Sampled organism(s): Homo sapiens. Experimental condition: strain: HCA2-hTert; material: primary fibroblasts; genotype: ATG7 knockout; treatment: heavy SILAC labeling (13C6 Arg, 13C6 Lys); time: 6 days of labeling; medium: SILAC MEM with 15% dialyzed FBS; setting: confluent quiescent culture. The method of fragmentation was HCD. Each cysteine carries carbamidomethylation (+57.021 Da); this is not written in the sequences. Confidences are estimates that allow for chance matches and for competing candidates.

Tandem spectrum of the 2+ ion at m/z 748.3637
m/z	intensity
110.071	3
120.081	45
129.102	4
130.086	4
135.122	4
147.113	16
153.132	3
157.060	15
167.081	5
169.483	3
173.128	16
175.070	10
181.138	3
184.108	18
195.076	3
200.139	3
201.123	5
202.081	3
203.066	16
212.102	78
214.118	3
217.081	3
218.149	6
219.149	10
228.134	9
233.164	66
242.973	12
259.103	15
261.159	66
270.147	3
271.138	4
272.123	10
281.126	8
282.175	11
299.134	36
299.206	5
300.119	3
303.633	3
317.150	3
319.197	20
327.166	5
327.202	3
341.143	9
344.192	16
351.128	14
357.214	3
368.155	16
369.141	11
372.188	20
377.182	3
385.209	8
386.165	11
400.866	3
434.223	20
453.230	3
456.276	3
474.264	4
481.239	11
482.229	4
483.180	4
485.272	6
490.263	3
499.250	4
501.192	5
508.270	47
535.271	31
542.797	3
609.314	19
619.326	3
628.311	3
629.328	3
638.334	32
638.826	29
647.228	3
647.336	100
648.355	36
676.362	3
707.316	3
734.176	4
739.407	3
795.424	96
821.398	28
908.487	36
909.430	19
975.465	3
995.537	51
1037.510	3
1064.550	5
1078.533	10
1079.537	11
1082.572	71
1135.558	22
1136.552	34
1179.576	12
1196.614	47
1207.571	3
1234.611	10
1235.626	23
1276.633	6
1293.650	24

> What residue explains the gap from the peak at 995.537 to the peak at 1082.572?
Between the peaks lies a gap of 87.035, matching serine (S), for which the residue mass is 87.032.

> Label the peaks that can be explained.
147.11: y1 +K
218.15: y2 +A
319.20: y3 +T
434.22: y4 +D
535.27: y5 +T
648.36: y6 +L
795.42: y7 +F
995.54: y9 +SI
1082.57: y10 +S
1196.61: y11 +N
647.34: y12(2+) +P
203.07: b2 +SD
300.12: b3 +P
501.19: b5 +NS
129.10: y1-H2O
130.09: y1-NH3
200.14: y2-H2O
201.12: y2-NH3
1064.55: y10-H2O
1179.58: y11-NH3
1276.63: y12-NH3
638.33: y12-H2O(2+)
638.83: y12-NH3(2+)
483.18: b5-H2O
175.07: a2
272.12: a3
184.11: int(PN-CO)
202.08: int(NS)
212.10: int(PN)
217.08: int(TD)
233.16: int(IF-CO)
261.16: int(IF)
281.13: int(PNS-H2O)
299.13: int(PNS)
386.17: int(PNSS)
499.25: int(PNSSI)
120.08: imm(F)

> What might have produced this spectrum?
SDPNSSIFLTDTAK, near certain, 99%